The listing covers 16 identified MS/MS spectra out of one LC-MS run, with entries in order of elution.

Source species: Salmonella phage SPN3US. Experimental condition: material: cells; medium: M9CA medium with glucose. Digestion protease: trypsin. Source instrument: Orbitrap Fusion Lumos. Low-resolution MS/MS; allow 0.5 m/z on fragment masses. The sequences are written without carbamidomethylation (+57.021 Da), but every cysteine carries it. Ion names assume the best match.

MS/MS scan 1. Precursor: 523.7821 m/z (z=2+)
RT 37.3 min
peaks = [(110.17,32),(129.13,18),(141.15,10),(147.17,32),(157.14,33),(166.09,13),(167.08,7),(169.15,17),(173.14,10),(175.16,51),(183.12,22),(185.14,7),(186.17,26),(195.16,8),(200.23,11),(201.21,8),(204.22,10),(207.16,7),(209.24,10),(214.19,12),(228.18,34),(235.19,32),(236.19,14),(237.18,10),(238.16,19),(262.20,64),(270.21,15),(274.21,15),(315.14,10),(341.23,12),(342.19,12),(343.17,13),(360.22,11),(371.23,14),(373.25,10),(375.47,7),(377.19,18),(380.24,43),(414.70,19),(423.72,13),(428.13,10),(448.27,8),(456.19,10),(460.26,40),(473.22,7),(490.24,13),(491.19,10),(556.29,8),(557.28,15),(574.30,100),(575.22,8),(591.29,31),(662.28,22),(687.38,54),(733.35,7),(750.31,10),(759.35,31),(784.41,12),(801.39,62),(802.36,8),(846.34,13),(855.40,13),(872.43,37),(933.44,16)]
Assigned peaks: 175.16 y1 +R, 274.21 y2 +V, 373.25 y3 +V, 460.26 y4 +S, 574.30 y5 +N, 687.38 y6 +L, 801.39 y7 +N, 872.43 y8 +A, 360.22 b4, 473.22 b5 +L, 556.29 y5-H2O, 557.28 y5-NH3, 784.41 y7-NH3, 342.19 b4-H2O, 343.17 b4-NH3, 456.19 b5-NH3, 147.17 a2, 157.14 y1-H2O or b2-H2O, 855.40 b9-NH3 or y8-NH3, 575.22 y5 13C, 802.36 y7 13C
Top hit: SSANLNSVVR
Chance of being right: 99%
Calculated mass: 1045.5516 Da

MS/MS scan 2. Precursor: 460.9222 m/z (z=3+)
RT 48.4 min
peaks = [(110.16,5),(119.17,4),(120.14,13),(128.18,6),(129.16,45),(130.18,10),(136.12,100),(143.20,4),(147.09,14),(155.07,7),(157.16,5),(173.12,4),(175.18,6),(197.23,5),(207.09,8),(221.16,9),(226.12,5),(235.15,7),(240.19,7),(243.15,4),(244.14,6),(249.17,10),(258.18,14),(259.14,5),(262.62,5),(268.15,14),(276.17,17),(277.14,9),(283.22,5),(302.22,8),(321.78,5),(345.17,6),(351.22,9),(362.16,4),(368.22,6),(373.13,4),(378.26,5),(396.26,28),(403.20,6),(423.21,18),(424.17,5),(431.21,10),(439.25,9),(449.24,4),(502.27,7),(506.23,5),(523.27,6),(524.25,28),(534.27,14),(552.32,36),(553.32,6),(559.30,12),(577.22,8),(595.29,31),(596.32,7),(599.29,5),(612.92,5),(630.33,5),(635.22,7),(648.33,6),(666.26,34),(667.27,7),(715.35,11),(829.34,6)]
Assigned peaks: 147.09 y1 +K, 276.17 y2 +E, 423.21 y3 +F, 524.25 y4 +T, 595.29 y5 +A, 666.26 y6 +A, 829.34 y7 +Y, 612.92 y11²⁺, 157.16 b2 +GV, 439.25 b5 +KPG, 552.32 b6 +L, 715.35 b7 +Y, 258.18 y2-H2O, 506.23 y4-H2O, 577.22 y5-H2O, 648.33 y6-H2O, 129.16 a2 or y1-H2O, 120.14 immonium F, 136.12 immonium Y, 424.17 y3 13C, 596.32 y5 13C, 667.27 y6 13C
Top hit: GVKPGLYAATFEK
Chance of being right: 99%
Calculated mass: 1379.7449 Da

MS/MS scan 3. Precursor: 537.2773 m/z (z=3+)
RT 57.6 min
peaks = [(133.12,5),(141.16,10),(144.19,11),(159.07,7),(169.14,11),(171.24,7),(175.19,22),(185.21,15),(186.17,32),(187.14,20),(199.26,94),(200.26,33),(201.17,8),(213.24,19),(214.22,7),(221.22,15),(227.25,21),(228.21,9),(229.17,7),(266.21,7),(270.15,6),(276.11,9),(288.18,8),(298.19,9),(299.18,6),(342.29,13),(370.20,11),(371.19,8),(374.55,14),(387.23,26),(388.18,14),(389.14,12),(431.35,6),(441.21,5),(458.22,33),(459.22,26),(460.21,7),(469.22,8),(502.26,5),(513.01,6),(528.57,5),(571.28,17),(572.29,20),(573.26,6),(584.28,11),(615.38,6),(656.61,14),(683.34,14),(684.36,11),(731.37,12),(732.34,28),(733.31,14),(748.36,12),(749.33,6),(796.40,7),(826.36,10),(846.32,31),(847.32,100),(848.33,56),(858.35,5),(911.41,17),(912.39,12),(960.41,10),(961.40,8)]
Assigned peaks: 469.22 y4, 584.28 y5 +D, 683.34 y6 +V, 266.21 y7³⁺ +I, 911.41 y8 +D, 513.01 y9²⁺ +I, 656.61 y12²⁺ +GET, 186.17 b2 +AN, 571.28 b11²⁺, 732.34 b14²⁺ +HQG, 169.14 b2-NH3, 342.29 y6²⁺ or y9³⁺, 912.39 y8 13C
Top hit: ANLGETIDIVDHQGK
Chance of being right: 90%
Calculated mass: 1608.8107 Da

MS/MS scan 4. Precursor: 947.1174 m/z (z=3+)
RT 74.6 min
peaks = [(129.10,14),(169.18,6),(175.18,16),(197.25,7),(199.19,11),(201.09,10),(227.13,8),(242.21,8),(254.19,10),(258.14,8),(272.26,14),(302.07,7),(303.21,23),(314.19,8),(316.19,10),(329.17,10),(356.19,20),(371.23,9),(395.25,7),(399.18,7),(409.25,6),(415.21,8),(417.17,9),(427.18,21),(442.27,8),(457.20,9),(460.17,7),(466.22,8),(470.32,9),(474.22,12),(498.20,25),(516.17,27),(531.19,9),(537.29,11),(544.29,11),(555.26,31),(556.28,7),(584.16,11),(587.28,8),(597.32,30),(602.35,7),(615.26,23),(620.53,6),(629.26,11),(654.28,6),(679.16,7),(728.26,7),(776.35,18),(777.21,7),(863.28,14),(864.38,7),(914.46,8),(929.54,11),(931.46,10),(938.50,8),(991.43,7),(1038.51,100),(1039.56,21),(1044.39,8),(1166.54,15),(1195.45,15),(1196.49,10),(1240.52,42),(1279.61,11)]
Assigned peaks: 175.18 y1 +R, 303.21 y2 +Q, 776.35 y6, 863.28 y7 +S, 991.43 y8 +Q, 1195.45 y10 +GF, 258.14 b3 +AAD, 329.17 b4 +A, 457.20 b5 +Q, 544.29 b6 +S, 777.21 y6 13C, 864.38 y7 13C, 1196.49 y10 13C
Top hit: AADAQSTVTASGPM(+15.99)AAVVGFQSPFNDQR
Chance of being right: 90%
Calculated mass: 2838.3243 Da

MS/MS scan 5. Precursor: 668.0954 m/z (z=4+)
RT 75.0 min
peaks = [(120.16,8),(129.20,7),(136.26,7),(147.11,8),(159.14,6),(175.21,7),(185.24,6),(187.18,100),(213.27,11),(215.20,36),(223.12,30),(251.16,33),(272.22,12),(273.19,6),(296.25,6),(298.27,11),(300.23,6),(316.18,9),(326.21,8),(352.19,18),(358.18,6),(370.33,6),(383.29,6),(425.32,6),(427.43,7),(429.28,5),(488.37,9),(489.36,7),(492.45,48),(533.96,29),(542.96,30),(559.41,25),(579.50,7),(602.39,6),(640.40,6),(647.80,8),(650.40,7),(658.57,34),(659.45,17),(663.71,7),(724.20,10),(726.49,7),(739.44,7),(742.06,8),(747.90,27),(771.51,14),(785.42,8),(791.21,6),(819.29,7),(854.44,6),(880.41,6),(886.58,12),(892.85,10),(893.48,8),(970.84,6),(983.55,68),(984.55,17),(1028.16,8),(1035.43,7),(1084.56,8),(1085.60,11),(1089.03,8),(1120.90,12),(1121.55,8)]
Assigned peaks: 147.11 y1 +K, 739.44 y7, 370.33 y7²⁺, 854.44 y8 +D, 533.96 y10²⁺ +VI, 791.21 y14²⁺, 892.85 y16²⁺ +GM(+15.99), 1028.16 y19²⁺ +NGV, 1085.60 y20²⁺ +D, 724.20 y20³⁺, 1120.90 y21²⁺ +A, 747.90 y21³⁺, 215.20 b2 +TL, 316.18 b3 +T, 429.28 b4 +I, 129.20 y1-H2O, 298.27 b3-H2O, 187.18 a2, 663.71 parent-H2O⁴⁺
Top hit: TLTIADNGVGM(+15.99)NRDEVIDHLGTIAK
Chance of being right: 99%
Calculated mass: 2668.3490 Da

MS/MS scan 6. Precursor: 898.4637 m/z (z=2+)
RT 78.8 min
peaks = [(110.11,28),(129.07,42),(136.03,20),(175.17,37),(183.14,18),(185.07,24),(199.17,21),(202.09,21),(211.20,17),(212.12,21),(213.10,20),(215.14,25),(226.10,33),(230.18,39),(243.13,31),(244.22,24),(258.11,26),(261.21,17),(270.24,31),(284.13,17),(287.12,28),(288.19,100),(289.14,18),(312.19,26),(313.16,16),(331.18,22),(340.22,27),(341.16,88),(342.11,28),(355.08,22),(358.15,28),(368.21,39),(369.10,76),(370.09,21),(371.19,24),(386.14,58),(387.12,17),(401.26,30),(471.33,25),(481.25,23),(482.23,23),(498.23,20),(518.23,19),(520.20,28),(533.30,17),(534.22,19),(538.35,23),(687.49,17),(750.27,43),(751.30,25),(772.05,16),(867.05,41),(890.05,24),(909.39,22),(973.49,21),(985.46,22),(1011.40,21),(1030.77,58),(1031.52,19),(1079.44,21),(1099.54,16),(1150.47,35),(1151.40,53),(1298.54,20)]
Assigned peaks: 401.26 y4, 538.35 y5 +H, 1150.47 y11, 230.18 b2 +QT, 287.12 b3 +G, 386.14 b4 +V, 520.20 y5-H2O, 212.12 b2-H2O, 368.21 b4-H2O, 369.10 b4-NH3, 481.25 b5-H2O, 482.23 b5-NH3, 202.09 a2, 358.15 a4, 471.33 a5, 110.11 immonium H, 370.09 b4-NH3 13C, 387.12 b4 13C
Top hit: QTGVIFPADDLTHPLTA
Chance of being right: 90%
Calculated mass: 1794.9152 Da

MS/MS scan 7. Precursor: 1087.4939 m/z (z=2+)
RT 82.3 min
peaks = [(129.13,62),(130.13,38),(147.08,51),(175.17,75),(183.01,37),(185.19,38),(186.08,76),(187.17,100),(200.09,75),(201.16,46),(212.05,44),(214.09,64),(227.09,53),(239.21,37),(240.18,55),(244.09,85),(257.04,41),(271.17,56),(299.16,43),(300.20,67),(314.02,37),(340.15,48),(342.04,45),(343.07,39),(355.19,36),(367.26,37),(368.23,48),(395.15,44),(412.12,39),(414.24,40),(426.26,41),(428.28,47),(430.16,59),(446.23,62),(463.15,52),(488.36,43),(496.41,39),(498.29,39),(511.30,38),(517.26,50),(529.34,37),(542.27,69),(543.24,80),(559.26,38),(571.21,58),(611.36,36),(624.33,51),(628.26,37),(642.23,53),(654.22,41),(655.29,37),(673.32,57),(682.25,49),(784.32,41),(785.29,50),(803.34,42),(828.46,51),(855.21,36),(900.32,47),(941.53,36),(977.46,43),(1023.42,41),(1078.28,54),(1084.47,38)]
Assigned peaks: 147.08 y1 +K, 488.36 y4 +M(+15.99)HG, 803.34 y7 +SLD, 187.17 b2 +DA, 244.09 b3 +G, 430.16 b5 +AD, 543.24 b6 +I, 828.46 b9 +EVG, 129.13 y1-H2O, 186.08 y2-H2O, 412.12 b5-H2O, 1078.28 parent-H2O²⁺
Top hit: DAGADIEVGEDWISLDM(+15.99)HGK
Chance of being right: 90%
Calculated mass: 2172.9634 Da

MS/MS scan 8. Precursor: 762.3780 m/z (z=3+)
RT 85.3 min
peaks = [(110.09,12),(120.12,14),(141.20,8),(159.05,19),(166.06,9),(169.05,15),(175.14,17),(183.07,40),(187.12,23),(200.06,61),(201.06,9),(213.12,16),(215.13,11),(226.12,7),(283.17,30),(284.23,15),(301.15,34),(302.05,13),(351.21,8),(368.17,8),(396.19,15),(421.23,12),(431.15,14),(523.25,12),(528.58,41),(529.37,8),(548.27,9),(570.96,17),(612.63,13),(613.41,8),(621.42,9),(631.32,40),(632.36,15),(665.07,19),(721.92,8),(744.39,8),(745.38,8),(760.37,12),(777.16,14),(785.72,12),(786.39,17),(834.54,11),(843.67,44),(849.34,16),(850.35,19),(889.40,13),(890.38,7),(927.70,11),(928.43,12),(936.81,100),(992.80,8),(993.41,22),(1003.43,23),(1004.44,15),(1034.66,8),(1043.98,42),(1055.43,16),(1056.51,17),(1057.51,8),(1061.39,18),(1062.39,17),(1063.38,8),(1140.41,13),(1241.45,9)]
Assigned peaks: 175.14 y1 +R, 421.23 y3 +FV, 631.32 y5 +PI, 760.37 y6 +E, 889.40 y7 +E, 1003.43 y8 +N, 1140.41 y9 +H, 570.96 y9²⁺, 1241.45 y10 +T, 621.42 y10²⁺, 665.07 y11²⁺ +S, 786.39 y13²⁺ +EL, 843.67 y14²⁺ +D, 936.81 y15²⁺ +W, 993.41 y16²⁺ +L, 1043.98 y17²⁺ +T, 200.06 b2 +AQ, 301.15 b3 +T, 523.25 b9²⁺, 834.54 y14-H2O²⁺, 1034.66 y17-H2O²⁺, 183.07 b2-NH3, 283.17 b3-H2O, 396.19 b4-H2O, 110.09 immonium H, 120.12 immonium F, 159.05 immonium W, 632.36 y5 13C, 890.38 y7 13C, 1004.44 y8 13C
Top hit: AQTLWDELSTHNEEPIFVR
Chance of being right: 99%
Calculated mass: 2284.1124 Da

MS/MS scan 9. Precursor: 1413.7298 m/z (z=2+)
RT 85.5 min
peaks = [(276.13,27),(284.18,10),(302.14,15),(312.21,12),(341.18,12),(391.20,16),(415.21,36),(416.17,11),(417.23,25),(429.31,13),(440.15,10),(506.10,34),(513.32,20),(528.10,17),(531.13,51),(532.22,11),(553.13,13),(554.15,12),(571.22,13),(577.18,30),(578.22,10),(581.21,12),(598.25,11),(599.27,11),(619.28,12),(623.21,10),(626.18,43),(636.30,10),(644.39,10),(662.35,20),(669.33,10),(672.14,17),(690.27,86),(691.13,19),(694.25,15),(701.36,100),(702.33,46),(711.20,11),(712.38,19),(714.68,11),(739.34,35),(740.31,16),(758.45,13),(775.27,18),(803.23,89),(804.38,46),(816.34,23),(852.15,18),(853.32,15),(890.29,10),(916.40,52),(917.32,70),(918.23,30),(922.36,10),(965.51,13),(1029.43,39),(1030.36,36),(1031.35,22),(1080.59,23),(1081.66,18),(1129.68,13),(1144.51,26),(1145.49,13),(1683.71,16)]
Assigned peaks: 417.23 y4, 531.13 y5 +N, 644.39 y6 +L, 701.36 y7 +G, 816.34 y8 +D, 917.32 y9 +T, 1129.68 y11 +VI, 276.13 b2 +M(+15.99)K, 391.20 b3 +D, 506.10 b4 +D, 577.18 b5 +A, 690.27 b6 +I, 803.23 b7 +I, 916.40 b8 +I, 1029.43 b9 +L, 1144.51 b10 +D, 626.18 y6-H2O, 672.14 b6-H2O, 775.27 a7, 532.22 y5 13C, 578.22 b5 13C, 691.13 b6 13C, 702.33 y7 13C, 804.38 b7 13C, 918.23 y9 13C, 1145.49 b10 13C
Top hit: M(+15.99)KDDAIIILDPVNQDVITDGLNNGVK
Chance of being right: 99%
Calculated mass: 2825.4481 Da

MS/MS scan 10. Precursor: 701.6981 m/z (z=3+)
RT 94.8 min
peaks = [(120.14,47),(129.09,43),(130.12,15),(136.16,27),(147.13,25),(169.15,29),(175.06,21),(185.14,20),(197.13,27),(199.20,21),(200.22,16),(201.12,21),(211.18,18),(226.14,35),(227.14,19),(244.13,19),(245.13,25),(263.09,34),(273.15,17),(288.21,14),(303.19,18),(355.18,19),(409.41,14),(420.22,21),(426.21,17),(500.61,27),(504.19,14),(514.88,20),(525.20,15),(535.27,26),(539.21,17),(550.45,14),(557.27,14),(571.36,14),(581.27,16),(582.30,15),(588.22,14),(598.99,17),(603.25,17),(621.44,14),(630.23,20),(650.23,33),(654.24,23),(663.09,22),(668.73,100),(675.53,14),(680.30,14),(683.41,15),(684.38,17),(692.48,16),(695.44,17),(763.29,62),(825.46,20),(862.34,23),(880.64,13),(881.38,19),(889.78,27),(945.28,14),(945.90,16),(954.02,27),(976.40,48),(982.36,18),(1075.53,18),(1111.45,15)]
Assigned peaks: 147.13 y1 +K, 420.22 y3 +CL, 535.27 y4 +D, 650.23 y5 +D, 763.29 y6 +L, 862.34 y7 +V, 976.40 y8 +N, 1075.53 y9 +V, 825.46 y14²⁺, 954.02 y16²⁺ +QE, 668.73 y17³⁺ +P, 197.13 b2 +VP, 525.20 b5 +QEA, 263.09 b5²⁺, 514.88 b9²⁺, 621.44 b11²⁺ +VN, 129.09 y1-H2O, 169.15 a2, 426.21 a4, 120.14 immonium F
Top hit: VPQEALDKFVNVLDDCLK
Chance of being right: 99%
Calculated mass: 2102.0718 Da

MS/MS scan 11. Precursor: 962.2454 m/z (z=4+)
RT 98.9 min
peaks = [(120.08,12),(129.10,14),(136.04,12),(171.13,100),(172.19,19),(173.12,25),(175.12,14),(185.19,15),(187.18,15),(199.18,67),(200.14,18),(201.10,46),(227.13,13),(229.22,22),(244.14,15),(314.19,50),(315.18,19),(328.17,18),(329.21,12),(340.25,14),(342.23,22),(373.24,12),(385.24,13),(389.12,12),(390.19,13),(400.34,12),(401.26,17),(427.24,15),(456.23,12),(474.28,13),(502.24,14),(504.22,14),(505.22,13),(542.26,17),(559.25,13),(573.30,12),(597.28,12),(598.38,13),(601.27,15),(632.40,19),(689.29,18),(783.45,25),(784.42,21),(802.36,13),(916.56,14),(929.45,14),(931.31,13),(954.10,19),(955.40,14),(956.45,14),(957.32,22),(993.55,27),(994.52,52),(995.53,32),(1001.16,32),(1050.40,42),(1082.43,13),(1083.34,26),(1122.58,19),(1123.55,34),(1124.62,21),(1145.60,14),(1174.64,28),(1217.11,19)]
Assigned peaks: 175.12 y1 +R, 401.26 y3 +PE, 201.10 y3²⁺, 955.40 y8, 929.45 y24³⁺, 199.18 b2 +VV, 328.17 b3 +E, 601.27 b6 +SGE, 598.38 y5-NH3, 171.13 a2, 573.30 a6, 597.28 y5-H2O or y10²⁺, 120.08 immonium F
Top hit: VVESGEVFDVFAHPQHAFTQQLVSHTLNLTLPER
Chance of being right: 90%
Calculated mass: 3844.9537 Da

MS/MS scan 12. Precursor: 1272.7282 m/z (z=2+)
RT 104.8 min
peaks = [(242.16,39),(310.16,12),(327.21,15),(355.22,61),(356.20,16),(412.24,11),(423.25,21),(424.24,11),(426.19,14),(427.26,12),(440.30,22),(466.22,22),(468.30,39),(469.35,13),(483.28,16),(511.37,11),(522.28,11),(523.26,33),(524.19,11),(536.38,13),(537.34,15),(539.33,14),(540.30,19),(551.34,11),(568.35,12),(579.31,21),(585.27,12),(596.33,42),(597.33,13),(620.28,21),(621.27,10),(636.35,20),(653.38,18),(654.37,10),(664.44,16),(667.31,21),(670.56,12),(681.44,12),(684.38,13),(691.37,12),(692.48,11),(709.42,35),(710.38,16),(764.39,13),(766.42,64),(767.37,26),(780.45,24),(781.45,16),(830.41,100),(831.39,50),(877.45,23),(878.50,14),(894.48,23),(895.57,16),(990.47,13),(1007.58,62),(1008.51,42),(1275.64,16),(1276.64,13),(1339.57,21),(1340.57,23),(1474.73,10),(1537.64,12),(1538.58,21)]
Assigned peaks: 620.28 y5, 830.41 y7 +PI, 1339.57 y12, 670.56 y12²⁺, 242.16 b3 +AGL, 355.22 b4 +L, 468.30 b5 +L, 596.33 b6 +Q, 709.42 b7 +L, 780.45 b8 +A, 894.48 b9 +N, 1007.58 b10 +L, 579.31 b6-NH3, 691.37 b7-H2O, 877.45 b9-NH3, 990.47 b10-NH3, 327.21 a4, 440.30 a5, 568.35 a6, 681.44 a7, 356.20 b4 13C, 469.35 b5 13C, 597.33 b6 13C, 621.27 y5 13C, 710.38 b7 13C, 831.39 y7 13C, 878.50 b9-NH3 13C, 895.57 b9 13C, 1008.51 b10 13C
Top hit: AGLLLQLANLPTPPESVPINM(+15.99)LVK
Chance of being right: 90%
Calculated mass: 2543.4397 Da

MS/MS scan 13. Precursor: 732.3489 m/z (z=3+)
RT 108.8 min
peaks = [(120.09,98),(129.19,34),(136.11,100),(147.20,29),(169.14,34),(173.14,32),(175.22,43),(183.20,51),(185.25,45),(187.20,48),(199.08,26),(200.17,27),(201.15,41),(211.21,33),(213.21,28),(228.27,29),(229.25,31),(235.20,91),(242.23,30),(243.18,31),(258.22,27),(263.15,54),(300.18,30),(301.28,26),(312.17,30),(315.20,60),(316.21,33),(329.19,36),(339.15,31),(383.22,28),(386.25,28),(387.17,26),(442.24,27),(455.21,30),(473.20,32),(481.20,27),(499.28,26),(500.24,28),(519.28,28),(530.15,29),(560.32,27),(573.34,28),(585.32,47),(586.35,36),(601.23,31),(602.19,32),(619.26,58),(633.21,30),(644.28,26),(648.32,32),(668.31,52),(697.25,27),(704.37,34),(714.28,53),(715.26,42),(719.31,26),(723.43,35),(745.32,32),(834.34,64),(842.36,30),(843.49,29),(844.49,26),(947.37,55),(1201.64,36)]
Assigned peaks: 147.20 y1 +K, 519.28 y5, 648.32 y6 +E, 719.31 y7 +A, 834.34 y8 +D, 947.37 y9 +I, 386.25 b4, 129.19 y1-H2O, 258.22 y2-H2O, 243.18 a3, 120.09 immonium F
Top hit: VNGDDLEASFTVIDAEGSVEK
Chance of being right: 90%
Calculated mass: 2194.0277 Da

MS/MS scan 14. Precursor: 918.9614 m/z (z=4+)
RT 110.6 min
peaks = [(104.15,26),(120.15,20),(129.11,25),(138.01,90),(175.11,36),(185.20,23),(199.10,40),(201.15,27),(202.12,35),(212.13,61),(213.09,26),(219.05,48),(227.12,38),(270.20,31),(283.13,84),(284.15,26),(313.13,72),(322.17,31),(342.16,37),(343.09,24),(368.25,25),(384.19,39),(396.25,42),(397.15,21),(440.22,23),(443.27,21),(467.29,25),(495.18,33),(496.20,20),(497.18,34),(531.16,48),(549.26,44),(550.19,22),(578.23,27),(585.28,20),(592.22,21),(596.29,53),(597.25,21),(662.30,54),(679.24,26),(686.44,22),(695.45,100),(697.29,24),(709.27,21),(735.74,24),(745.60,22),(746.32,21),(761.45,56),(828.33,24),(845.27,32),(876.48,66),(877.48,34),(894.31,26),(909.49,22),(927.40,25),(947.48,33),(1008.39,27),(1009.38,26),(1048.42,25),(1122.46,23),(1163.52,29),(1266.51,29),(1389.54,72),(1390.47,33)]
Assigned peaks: 175.11 y1 +R, 322.17 y2 +F, 549.26 y4 +NI, 662.30 y5 +L, 761.45 y6 +V, 876.48 y7 +D, 947.48 y8 +A, 1048.42 y9 +T, 1163.52 y10 +D, 1389.54 y12 +PE, 695.45 y12²⁺, 746.32 y13²⁺ +T, 219.05 b2 +AM(+15.99), 531.16 b5 +PNT, 828.33 b8 +PSL, 927.40 b9 +V, 585.28 b12²⁺ +NAG, 845.27 b17²⁺, 697.29 b7-H2O, 909.49 b9-H2O, 104.15 immonium M, 120.15 immonium F, 877.48 y7 13C, 1390.47 y12 13C
Top hit: AM(+15.99)PNTPSLVNAGMTSVTPNALVTPEDTADVLNIFR
Chance of being right: 90%
Calculated mass: 3671.8175 Da

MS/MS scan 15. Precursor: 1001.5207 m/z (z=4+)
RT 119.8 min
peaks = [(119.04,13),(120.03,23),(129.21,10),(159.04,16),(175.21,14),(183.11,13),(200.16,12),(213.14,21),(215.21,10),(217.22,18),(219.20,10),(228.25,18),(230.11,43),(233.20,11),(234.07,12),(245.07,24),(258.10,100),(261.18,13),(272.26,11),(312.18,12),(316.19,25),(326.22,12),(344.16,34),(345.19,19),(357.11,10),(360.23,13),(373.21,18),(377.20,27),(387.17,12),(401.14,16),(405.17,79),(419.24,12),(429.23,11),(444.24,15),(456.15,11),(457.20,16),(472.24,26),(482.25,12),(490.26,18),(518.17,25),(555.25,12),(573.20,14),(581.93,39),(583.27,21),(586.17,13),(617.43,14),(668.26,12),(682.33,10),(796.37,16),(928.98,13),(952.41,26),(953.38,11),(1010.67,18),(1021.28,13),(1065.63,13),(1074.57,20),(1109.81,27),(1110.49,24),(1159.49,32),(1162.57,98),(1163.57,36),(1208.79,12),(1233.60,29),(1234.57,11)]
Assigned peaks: 312.18 y2 +HR, 213.14 y3²⁺ +I, 482.25 y4 +G, 583.27 y5 +T, 682.33 y6 +V, 796.37 y7 +N, 952.41 y9 +GV, 1065.63 y10 +L, 1162.57 y11 +P, 581.93 y11²⁺, 1233.60 y12 +A, 617.43 y12²⁺, 258.10 b3 +SAV, 405.17 b4 +F, 518.17 b5 +I, 387.17 b4-H2O, 230.11 a3, 490.26 a5, 120.03 immonium F, 159.04 immonium W, 953.38 y9 13C, 1163.57 y11 13C, 1234.57 y12 13C
Top hit: SAVFIPFAGVTQTWDEYTDKTAEVLAPLGVNVTGIHR
Chance of being right: 90%
Calculated mass: 4002.0527 Da

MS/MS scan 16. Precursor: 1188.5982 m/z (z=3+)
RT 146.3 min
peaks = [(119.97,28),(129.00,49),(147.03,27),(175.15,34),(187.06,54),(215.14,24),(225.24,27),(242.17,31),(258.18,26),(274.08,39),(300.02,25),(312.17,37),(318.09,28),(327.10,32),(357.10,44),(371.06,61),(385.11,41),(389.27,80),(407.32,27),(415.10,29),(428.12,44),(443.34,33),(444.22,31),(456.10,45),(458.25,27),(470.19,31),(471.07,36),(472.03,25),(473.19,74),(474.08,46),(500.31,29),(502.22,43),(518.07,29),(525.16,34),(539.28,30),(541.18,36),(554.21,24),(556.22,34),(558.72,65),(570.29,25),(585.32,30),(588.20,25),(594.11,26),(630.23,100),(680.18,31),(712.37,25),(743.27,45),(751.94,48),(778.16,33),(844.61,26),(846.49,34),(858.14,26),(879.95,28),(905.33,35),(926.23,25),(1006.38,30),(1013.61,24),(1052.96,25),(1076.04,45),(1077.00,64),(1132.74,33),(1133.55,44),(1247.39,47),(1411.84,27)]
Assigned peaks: 147.03 y1 +K, 473.19 y4 +PTQ, 1013.61 y9, 585.32 y10²⁺ +R, 751.94 y13²⁺ +VFS, 1076.04 y20²⁺, 1132.74 y21²⁺ +I, 187.06 b2 +AD, 274.08 b3 +S, 502.22 b5 +DI, 630.23 b7 +GA, 743.27 b8 +L, 258.18 y2-NH3, 570.29 y5-NH3, 371.06 b4-H2O, 541.18 b6-H2O, 119.97 immonium F
Top hit: ADSDIGALDLTLDIGNAAFSTVFSRPVTENPTQK
Chance of being right: 90%
Calculated mass: 3562.7791 Da